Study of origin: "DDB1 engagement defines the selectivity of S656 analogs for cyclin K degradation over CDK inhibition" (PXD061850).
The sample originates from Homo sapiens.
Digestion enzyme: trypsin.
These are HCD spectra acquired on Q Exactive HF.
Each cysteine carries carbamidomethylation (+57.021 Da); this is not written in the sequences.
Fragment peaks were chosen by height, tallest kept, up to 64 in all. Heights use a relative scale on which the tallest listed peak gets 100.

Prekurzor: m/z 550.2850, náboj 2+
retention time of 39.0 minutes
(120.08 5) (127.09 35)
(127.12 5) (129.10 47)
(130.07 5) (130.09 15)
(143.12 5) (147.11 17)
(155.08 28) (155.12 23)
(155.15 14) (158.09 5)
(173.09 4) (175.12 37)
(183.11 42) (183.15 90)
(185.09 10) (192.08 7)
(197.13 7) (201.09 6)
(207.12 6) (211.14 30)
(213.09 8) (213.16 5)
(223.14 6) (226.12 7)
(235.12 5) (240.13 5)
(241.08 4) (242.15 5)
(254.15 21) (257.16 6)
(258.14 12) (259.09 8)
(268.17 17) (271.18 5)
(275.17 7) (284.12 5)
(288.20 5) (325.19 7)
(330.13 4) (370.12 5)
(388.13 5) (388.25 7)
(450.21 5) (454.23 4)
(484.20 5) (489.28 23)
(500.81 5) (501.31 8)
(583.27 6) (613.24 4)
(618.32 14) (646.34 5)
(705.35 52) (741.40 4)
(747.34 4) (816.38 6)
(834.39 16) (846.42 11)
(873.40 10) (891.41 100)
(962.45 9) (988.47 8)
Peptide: [+26.0157]-VGAAEEELQK
Posterior probability: 90%
Not ruled out: none
Precursor error: -0.2 ppm
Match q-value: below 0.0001
Source protein: Ribosome-binding protein 1 (RRBP1, Q9P2E9)
Organism: Homo sapiens
Neutral mass: 1098.555 Da
Residues the ladder does not order: V1-G2
Ions assigned: 129.10 (y1-H2O) | 130.09 (y1-NH3) | 147.11 (y1) | 155.12 (a2) | 183.11 (b2) | 254.15 (b3) | 257.16 (y2-H2O) | 258.14 (y2-NH3) | 275.17 (y2) | 325.19 (b4) | 388.25 (y3) | 454.23 (b5) | 583.27 (b6) | 646.34 (y5) | 846.42 (y7)